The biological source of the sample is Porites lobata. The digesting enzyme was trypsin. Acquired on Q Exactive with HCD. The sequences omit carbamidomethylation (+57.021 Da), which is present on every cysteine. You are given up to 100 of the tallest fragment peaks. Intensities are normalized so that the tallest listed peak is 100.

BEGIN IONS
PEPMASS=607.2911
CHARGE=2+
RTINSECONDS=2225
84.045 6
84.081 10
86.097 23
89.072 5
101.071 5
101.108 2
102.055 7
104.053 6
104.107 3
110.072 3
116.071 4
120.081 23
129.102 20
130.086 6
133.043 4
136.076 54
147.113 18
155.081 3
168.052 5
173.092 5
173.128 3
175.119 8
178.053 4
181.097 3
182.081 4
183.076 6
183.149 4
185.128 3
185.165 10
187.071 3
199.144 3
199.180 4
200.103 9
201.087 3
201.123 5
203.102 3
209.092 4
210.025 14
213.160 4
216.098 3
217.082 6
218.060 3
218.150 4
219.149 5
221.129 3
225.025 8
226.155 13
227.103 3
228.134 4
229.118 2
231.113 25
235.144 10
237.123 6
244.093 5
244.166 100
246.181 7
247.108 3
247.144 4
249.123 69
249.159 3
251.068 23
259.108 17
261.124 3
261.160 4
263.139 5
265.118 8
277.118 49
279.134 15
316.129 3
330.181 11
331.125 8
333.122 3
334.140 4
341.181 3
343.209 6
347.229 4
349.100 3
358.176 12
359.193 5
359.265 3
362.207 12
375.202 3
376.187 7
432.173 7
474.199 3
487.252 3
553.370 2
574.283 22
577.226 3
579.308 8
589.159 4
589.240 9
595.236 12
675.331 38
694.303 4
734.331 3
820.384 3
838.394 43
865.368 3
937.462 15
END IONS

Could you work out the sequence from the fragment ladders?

Taking the precursor at m/z 607.2911 with its charge of 2+, we get a neutral mass of 1212.568 Da.

y series from the C-terminal end, starting value H2O + H+ (19.018):
y1 147.113: +128.095 = K
y2 244.166: +97.053 = P
y3 359.193: +115.027 = D
y4 487.252: +128.059 = Q
y5 574.283: +87.031 = S
y6 675.331: +101.048 = T
y7 838.394: +163.063 = Y
y8 937.462: +99.068 = V
The gap from the last y ion to the whole peptide (MH+) is 276.11, which corresponds to a gap that may be E + F (this step gives no order)

b ladder from the N-terminus, baseline proton = 1.007:
b2 277.118: +276.111 = a gap that may be E + F (this step gives no order)
b3 376.187: +99.069 = V

Partial sequence: [276.111 Da]VYTSQDPK.

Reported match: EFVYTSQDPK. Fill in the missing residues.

- EF: calculated 276.111, observed 276.111
Its calculated mass is 1212.566 Da, and the precursor gives 1212.568.

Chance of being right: 0.99
Labelled peaks: imm E-H2O (84.045), imm K-NH3 (84.081), imm Q (101.071), imm K (101.108), a1 (102.055), imm F (120.081), y1-H2O (129.102), y1-NH3 (130.086), imm Y (136.076), y1 (147.113), internal-SQ (216.098), internal-FV-CO (219.149), y2-H2O (226.155), internal-VY-CO (235.144), internal-YT-CO (237.123), internal-QD (244.093), y2 (244.166), internal-YT-H2O (247.108), internal-FV (247.144), a2 (249.123), b2-H2O (259.108), internal-VY (263.139), internal-YT (265.118), b2 (277.118), y5-NH3^2 (279.134), internal-SQD (331.125), y3-H2O (341.181), b3-H2O (358.176), y3 (359.193), b3 (376.187), internal-TSQD (432.173), y4 (487.252), y5 (574.283), y6 (675.331), y7-H2O (820.384), y7 (838.394), y8 (937.462)